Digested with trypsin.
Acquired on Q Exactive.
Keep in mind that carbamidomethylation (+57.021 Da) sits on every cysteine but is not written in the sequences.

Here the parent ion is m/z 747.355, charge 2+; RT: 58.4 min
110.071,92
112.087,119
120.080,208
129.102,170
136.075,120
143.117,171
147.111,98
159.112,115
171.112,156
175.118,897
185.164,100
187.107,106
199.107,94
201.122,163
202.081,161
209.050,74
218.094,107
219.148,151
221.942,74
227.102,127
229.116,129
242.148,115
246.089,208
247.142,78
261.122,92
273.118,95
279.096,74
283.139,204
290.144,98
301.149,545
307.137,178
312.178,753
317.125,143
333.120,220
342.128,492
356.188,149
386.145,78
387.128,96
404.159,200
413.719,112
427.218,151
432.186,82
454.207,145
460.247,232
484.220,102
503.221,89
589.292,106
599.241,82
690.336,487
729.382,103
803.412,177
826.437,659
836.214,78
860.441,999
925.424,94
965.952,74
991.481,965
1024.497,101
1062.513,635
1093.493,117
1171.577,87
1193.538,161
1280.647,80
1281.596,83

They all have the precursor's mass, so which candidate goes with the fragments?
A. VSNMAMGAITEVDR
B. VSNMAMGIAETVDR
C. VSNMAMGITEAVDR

VSNMAMGITEAVDR, listed as C.

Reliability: 99%
Fragment annotation: immonium R-NH3 at 112.09 | GI-CO internal at 143.12 | a2 at 159.11 | GI internal at 171.11 | y1 at 175.12 | b2 at 187.11 | SN internal at 202.08 | NM-CO internal at 218.09 | NM internal at 246.09 | y2-NH3 at 273.12 | b3-H2O at 283.14 | y2 at 290.14 | b3 at 301.15 | NMA internal at 317.13 | SNM internal at 333.12 | SNMA internal at 404.16 | b4 at 432.19 | y4 at 460.25 | b5 at 503.22 | y5 at 589.29 | y6 at 690.34 | y7 at 803.41 | y8 at 860.44 | y9 at 991.48 | y10 at 1062.51